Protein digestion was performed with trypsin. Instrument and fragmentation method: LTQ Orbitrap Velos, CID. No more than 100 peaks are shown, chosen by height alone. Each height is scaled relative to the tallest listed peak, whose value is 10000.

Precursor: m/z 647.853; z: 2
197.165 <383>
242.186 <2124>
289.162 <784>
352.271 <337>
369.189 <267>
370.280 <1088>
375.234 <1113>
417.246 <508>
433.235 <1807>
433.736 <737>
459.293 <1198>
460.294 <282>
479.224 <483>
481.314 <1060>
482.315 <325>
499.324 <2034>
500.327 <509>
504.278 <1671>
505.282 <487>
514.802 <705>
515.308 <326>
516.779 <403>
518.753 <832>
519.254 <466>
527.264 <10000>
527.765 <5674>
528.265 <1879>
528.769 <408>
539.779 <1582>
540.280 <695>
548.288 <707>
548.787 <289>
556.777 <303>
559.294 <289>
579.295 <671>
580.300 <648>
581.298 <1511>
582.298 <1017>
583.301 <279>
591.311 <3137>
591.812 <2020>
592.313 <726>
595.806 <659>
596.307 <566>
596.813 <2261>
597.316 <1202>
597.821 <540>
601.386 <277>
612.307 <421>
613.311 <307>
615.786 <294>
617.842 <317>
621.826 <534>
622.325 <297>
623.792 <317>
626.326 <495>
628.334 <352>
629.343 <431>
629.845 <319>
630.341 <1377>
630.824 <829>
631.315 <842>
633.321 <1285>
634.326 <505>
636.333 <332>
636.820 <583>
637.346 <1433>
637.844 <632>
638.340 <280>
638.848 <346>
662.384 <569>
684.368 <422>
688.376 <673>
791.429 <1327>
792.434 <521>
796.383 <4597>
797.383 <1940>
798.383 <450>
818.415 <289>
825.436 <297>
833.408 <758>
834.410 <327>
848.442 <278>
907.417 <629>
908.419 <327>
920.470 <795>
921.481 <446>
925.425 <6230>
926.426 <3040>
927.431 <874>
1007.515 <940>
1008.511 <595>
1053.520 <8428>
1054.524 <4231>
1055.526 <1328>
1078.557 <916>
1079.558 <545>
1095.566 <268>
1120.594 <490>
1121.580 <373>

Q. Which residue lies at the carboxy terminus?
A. R = arginine.

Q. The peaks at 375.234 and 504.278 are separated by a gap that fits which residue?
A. The difference is 129.044, which corresponds to glutamate (E), residue mass 129.043.

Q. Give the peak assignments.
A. 242.186 (b2); 352.271 (b3-H2O); 370.280 (b3); 375.234 (y3); 481.314 (b4-H2O); 482.315 (b4-H2O M+1); 499.324 (b4); 500.327 (b4 M+1); 504.278 (y4); 505.282 (y4 M+1); 518.753 (y8-NH3++); 519.254 (y8-NH3++ M+1); 527.264 (y8++); 527.765 (y8++ M+1); 528.265 (y8++ M+2); 528.769 (y8++ M+3); 591.311 (y9++); 591.812 (y9++ M+1); 592.313 (y9++ M+2); 633.321 (y5); 634.326 (y5 M+1); 662.384 (b5); 791.429 (b6); 792.434 (b6 M+1); 796.383 (y6); 797.383 (y6 M+1); 798.383 (y6 M+2); 907.417 (y7-H2O); 908.419 (y7-H2O M+1); 920.470 (b7); 921.481 (b7 M+1); 925.425 (y7); 926.426 (y7 M+1); 927.431 (y7 M+2); 1053.520 (y8); 1054.524 (y8 M+1); 1055.526 (y8 M+2); 1120.594 (b9)

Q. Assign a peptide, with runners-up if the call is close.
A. LKKQ[+0.9840]YEESIR [almost certain]

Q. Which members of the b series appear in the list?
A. b2, b3, b4, b5, b6, b7 and b9.

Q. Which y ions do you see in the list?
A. y3, y4, y5, y6, y7, y8 and y9.

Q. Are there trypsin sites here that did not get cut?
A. Yes: after K2 and K3 (2 in all).